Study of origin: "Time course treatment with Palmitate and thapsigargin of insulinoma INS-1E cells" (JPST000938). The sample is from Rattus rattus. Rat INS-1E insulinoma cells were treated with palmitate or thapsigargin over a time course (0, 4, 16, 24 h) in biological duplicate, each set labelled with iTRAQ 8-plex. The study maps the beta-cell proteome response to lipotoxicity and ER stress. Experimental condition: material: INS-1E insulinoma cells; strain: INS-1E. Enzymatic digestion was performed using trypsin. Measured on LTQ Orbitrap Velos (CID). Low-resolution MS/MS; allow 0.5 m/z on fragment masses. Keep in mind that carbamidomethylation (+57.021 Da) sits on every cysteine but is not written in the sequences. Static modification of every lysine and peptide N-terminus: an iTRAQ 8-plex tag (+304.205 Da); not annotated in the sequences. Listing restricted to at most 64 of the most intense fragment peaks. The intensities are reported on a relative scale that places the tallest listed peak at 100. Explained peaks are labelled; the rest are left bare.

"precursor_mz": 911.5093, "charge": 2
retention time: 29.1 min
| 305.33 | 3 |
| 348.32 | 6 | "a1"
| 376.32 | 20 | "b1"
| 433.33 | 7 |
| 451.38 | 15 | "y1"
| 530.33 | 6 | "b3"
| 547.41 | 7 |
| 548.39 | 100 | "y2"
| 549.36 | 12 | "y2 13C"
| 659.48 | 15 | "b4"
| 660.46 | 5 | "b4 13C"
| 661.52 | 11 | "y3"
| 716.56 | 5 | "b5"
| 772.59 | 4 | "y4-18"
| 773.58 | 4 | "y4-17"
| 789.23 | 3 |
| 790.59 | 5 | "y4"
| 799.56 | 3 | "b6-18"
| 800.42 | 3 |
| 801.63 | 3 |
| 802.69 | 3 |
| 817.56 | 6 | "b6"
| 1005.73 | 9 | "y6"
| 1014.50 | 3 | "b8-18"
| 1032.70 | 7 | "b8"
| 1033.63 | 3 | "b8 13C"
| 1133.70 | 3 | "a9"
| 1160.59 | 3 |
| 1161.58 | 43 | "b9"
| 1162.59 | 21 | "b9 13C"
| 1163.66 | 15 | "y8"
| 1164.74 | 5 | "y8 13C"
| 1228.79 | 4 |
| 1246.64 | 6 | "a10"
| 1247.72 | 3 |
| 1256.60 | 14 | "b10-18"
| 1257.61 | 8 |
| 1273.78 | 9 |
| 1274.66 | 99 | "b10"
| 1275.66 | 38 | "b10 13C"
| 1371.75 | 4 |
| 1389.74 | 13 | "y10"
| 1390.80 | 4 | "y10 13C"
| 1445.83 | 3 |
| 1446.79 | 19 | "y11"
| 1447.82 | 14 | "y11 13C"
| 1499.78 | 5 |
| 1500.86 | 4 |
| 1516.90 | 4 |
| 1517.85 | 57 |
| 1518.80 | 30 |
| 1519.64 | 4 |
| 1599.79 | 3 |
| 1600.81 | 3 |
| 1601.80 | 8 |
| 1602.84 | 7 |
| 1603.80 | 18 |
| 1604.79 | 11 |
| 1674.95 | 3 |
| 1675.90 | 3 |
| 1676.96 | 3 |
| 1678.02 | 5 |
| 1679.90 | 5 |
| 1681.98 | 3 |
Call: AGPEGTSQEIPK
Certainty: very strong, 99%
Other contenders: -
Modified residues: only the fixed ones
Elemental formula: C65[13C]14H132N20[15N]2O26
Calculated mass: 1821.0094 Da
Precursor mass error: -2.9 ppm
Share of listed intensity explained: 69%
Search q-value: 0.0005
Protein match: POP1 homolog, ribonuclease P/MRP subunit (Pop1, D4AE75)
Residues: 88-99